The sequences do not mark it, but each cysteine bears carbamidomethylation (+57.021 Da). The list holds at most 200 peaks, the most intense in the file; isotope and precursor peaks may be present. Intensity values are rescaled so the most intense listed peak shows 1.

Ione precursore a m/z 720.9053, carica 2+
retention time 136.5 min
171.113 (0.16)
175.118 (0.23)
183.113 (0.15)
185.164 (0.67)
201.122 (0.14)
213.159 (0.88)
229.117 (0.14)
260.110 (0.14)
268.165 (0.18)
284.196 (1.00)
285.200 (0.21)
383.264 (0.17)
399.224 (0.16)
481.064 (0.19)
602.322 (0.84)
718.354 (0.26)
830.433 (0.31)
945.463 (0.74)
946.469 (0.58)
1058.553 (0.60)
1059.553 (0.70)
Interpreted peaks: int. VA (171.113); y1+ (175.118); a2+ (185.164); int. LD-CO (201.122); b2+ (213.159); int. LD (229.117); b3+ (284.196); b3+ isotope (285.200); b4+ (383.264); int. AVLD (399.224); y6+ (602.322); y8+ (830.433); y9+ (945.463); y9+ isotope (946.469); y10+ (1058.553); y10+ isotope (1059.553)
Possible peptides:
- LVAVLDLDSPSVGR, very high
Theoretical neutral mass: 1439.7984 Da | Error: -1.6 ppm | Explained intensity: 89% | Bond coverage: 7 of 13 | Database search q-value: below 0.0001 | Protein: GAF domain-containing protein (PA2822, Q9I021) | Protein positions: 125-138 | Taxon: Pseudomonas aeruginosa | Observed mass: 1439.796 Da | Order not fixed by the main ion series: L1-V2, L7-D8, S9-G13

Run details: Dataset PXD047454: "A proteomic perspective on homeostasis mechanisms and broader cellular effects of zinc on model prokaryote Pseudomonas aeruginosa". The sample was sourced from Pseudomonas aeruginosa PAO1. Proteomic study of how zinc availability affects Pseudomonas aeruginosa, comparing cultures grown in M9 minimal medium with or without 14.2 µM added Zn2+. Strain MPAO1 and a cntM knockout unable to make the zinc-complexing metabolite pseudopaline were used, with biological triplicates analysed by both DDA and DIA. The sample: material: cells; medium: M9 minimal medium; time: 16 h (mid-log phase). The digest was prepared with trypsin. The instrument was Q Exactive.